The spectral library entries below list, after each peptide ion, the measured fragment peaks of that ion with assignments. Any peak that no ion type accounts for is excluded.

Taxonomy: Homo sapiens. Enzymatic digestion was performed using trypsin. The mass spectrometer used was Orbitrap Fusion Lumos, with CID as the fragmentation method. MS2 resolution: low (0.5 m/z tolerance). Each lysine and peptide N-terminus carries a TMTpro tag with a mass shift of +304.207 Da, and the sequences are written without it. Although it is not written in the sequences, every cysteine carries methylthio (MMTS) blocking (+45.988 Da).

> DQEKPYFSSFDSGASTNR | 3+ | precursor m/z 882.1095
(420.3 34%) (b1+)|(548.4 15%) (b2+ or y5+)|(555.2 63%) (b4++)|(674.3 14%) (y7-H2O+)|(677.3 19%) (b3+)|(685.4 25%) (b6++)|(692.4 100%) (y7+)|(693.3 39%) (y7+ isotope)
(759.4 32%) (y14-H2O++ or b7++)|(807.2 18%) (y8+)|(876.4 24%) (parent-H2O+++)|(919.3 16%) (b10++)|(954.4 15%) (y9+)|(977.3 100%) (b11++)|(1020.7 17%) (b12++)|(1041.5 26%) (y10+)
(1084.6 14%) (b14++)|(1109.6 16%) (b4+)|(1113.5 88%) (y17++)|(1128.5 47%) (y11+)|(1535.6 59%) (y14+)|(1536.6 33%) (y14+ isotope)
Reliability: 99%

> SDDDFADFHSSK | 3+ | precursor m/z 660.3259
(381.7 19%) (y4++)|(451.3 74%) (y1+)|(455.4 44%) (y5++)|(507.2 50%) (b2+)|(538.3 58%) (y2+)|(548.1 16%) (y7++)|(621.9 72%) (y8++)|(625.3 100%) (y3+)
(626.4 20%) (y3+ isotope)|(654.3 87%) (parent-H2O+++)|(677.7 49%) (b9++)|(721.5 25%) (b10++)|(737.3 35%) (b4+)|(1070.4 73%) (b7+)|(1071.6 33%) (b7+ isotope)|(1217.6 37%) (b8+)
(1218.5 23%) (b8+ isotope)
Reliability: 99%

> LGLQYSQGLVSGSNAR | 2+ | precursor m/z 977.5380
(390.4 10%) (a1+)|(418.3 46%) (b1+)|(475.3 26%) (b2+)|(504.4 11%) (y5+)|(560.3 9%) (a3+)|(574.2 7%) (y6-NH3+)|(588.4 30%) (b3+)|(591.3 44%) (y6+)
(690.4 21%) (y7+)|(716.5 44%) (b4+)|(717.5 7%) (b4+ isotope)|(803.5 11%) (y8+)|(851.6 9%) (a5+)|(860.5 37%) (y9+)|(879.5 40%) (b5+)|(948.5 10%) (b6-H2O+)
(966.6 18%) (b6+)|(968.7 82%) (parent-H2O++)|(988.6 19%) (y10+)|(1075.6 61%) (y11+)|(1094.6 29%) (b7+)|(1151.6 15%) (b8+)|(1238.7 60%) (y12+)|(1239.6 23%) (y12+ isotope)
(1264.8 45%) (b9+)|(1265.8 6%) (b9+ isotope)|(1349.7 9%) (y13-NH3+)|(1363.8 51%) (b10+)|(1364.8 12%) (b10+ isotope)|(1366.7 52%) (y13+)|(1367.7 17%) (y13+ isotope)|(1450.8 14%) (b11+)
(1479.8 15%) (y14+)|(1519.9 7%) (y15-NH3+)|(1536.8 100%) (y15+)|(1537.7 43%) (y15+ isotope)|(1779.9 8%) (b15+)
Reliability: 99%

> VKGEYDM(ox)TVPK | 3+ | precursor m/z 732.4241
(451.2 8%) (y1+)|(511.8 18%) (b4++)|(548.3 100%) (y2+)|(549.3 26%) (y2+ isotope)|(593.3 8%) (b5++)|(651.3 56%) (b6++)|(726.6 6%) (parent-H2O+++)|(765.9 15%) (b8-H2O++)
(824.7 78%) (b9++)|(895.4 16%) (y5+)
Reliability: 99%